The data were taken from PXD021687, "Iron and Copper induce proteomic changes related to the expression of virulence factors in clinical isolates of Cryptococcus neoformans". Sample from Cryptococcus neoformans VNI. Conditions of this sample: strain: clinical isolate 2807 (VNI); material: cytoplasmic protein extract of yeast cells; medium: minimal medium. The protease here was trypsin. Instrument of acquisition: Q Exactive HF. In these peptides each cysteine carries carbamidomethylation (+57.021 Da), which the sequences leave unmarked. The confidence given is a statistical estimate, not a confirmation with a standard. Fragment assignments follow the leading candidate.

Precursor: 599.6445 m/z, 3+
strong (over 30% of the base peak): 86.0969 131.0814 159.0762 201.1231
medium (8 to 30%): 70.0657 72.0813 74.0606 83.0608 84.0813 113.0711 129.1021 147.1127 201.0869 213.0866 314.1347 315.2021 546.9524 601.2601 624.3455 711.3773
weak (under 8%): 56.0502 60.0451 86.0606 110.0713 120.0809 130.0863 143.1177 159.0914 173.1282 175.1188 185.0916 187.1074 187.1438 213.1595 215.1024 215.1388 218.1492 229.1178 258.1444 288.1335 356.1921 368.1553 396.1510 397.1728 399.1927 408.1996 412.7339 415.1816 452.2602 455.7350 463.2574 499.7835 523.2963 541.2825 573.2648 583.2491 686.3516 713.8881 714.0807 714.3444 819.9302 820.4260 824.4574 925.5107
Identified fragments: {"y1": 147.1127, "y1²⁺": 74.0606, "y2": 218.1492, "y3": 315.2021, "y4": 452.2602, "y5": 523.2963, "y6": 624.3455, "y7": 711.3773, "y7²⁺": 356.1921, "y8": 824.4574, "y8²⁺": 412.7339, "y9": 925.5107, "y9²⁺": 463.2574, "y13²⁺": 713.8881, "y15²⁺": 819.9302, "y15³⁺": 546.9524, "b2": 159.0762, "y1-H2O": 129.1021, "y1-NH3": 130.0863, "y2-NH3": 201.1231, "a2": 131.0814, "int SP": 185.0916, "int IT-CO": 187.1438, "int PD": 213.0866, "int IT": 215.1388, "int TW": 288.1335, "int PDT": 314.1347, "int PDTT": 415.1816, "int PDTTW": 601.2601, "int PDTTWI": 714.3444, "immonium S": 60.0451, "immonium P": 70.0657, "immonium K-NH3": 84.0813, "immonium L/I": 86.0969, "immonium H": 110.0713, "immonium W": 159.0914, "y15²⁺+i": 820.4260}
Likeliest peptide: ASPDTTWITLSTAHPAK
Conf.: very high, 99%
Modified residues: none | Monoisotopic mass: 1795.9105 Da | Matched intensity: 79% | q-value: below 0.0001 | Precursor neutral mass: 1795.912 Da | Order not shown by the fragments: A1-S2, P3-D4, T5-I8